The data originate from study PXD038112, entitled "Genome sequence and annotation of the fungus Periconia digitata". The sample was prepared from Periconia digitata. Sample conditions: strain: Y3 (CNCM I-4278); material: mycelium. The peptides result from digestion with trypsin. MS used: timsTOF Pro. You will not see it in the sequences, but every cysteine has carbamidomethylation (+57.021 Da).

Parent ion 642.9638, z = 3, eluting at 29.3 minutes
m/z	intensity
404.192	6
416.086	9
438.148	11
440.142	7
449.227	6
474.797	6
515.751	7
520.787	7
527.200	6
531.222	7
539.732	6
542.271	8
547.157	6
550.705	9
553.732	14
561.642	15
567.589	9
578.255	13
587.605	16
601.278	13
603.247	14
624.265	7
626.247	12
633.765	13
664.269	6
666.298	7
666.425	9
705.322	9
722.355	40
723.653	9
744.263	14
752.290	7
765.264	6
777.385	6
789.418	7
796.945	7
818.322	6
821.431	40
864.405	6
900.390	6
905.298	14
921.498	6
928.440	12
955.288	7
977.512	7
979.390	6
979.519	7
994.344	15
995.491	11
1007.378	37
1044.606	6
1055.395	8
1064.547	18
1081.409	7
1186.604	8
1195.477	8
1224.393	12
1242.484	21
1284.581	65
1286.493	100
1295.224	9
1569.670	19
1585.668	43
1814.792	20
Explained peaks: 722.355 (y6), 821.431 (y7), 977.512 (y9), 1064.547 (y10), 1585.668 (y14), 1007.378 (b9), 705.322 (y6-NH3), 979.390 (a9)
Putative IDs: {"LDICCSNSGVVSFGHFK": 0.90}
PTMs: only the fixed ones
Calculated monoisotopic mass: 1925.8764 Da
Error: -3.5 ppm
Explained intensity: 23%
Bonds covered: 6 of 16
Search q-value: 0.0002
Protein match: Uncharacterized protein (PDIGIT_LOCUS11645, A0A9W4UPB7)
Protein positions: 94-110
Species: Periconia digitata
Order taken from the database: L1-I3, C4-N7, S12-K17